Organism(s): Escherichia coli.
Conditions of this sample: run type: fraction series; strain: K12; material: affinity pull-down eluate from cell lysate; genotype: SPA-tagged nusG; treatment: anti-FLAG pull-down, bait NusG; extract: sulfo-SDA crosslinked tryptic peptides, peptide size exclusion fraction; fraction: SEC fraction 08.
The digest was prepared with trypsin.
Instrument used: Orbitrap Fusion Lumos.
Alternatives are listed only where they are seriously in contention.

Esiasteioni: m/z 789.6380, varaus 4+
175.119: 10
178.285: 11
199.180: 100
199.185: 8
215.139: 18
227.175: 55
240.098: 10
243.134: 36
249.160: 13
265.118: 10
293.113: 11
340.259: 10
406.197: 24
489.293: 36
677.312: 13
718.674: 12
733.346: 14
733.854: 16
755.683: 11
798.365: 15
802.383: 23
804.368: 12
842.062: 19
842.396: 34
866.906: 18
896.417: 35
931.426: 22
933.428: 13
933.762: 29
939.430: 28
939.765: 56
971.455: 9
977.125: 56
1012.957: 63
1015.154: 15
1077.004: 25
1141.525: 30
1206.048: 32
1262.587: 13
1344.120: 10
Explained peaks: y1 +R at 175.12, y3 +KW at 489.29, y10²⁺ at 677.31, y11²⁺ +L at 733.85, y12²⁺ +H at 802.38, y13²⁺ +E at 866.91, y14²⁺ +E at 931.43, y15²⁺ +Y at 1012.96, y16²⁺ +K at 1077.00, y17²⁺ +E at 1141.53, y18²⁺ +E at 1206.05, y18³⁺ at 804.37, y19²⁺ +L at 1262.59, y19³⁺ at 842.06, y20²⁺ +Y at 1344.12, y20³⁺ at 896.42, y21³⁺ +E at 939.43, y22³⁺ +L at 977.13, b2 +LL at 227.18, b3 +L at 340.26, a2 at 199.18, int LE-CO at 215.14, int LE at 243.13, int EY-CO at 265.12, int EY at 293.11, int LEY at 406.20, y19³⁺ isotope at 842.40, y21³⁺ isotope at 939.77
Interpretation: LLLEYLEEKYEEHLYERDEGDKWR (99%)
Modifications: none; Error: -0.6 ppm; Matched intensity: 84%; Bond coverage: 15 of 23; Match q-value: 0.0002; Organism: Schistosoma japonicum; Observed mass: 3154.523 Da; Order not fixed by the main ion series: Y15-D21, K22-W23